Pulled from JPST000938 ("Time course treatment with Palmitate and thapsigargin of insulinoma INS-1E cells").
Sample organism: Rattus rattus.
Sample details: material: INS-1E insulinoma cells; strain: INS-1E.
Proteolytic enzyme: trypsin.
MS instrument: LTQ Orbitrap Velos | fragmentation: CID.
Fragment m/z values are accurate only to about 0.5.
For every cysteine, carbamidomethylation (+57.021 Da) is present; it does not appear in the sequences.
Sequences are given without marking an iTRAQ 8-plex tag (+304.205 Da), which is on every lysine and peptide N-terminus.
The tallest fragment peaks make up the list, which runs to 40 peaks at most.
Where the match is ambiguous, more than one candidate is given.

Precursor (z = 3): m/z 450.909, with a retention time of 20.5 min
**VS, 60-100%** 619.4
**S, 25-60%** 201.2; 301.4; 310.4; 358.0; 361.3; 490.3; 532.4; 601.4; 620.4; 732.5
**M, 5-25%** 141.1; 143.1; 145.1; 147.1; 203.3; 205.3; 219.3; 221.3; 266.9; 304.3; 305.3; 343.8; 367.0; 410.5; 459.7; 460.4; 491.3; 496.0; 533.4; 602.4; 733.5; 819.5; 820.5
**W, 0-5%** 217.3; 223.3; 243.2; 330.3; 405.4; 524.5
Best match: QVSIEEGER
Confidence: 99%
Matched intensity: 70%; Precursor neutral mass: 1349.705 Da
Ion assignments: y2 at 304.3, y5++ or b3++ at 310.4, b4-H2O++ or y6-H2O++ at 358.0, y3 at 361.3, b4++ or y6++ at 367.0, a1 at 405.4, y7++ at 410.5, y8++ at 459.7, y4 at 490.3, y4 isotope at 491.3, b6++ at 496.0, b7++ at 524.5, b2 at 532.4, b2 isotope at 533.4, b3-H2O at 601.4, y5 at 619.4, y5 isotope at 620.4, b4 or y6 at 732.5, y7 at 819.5, y7 isotope at 820.5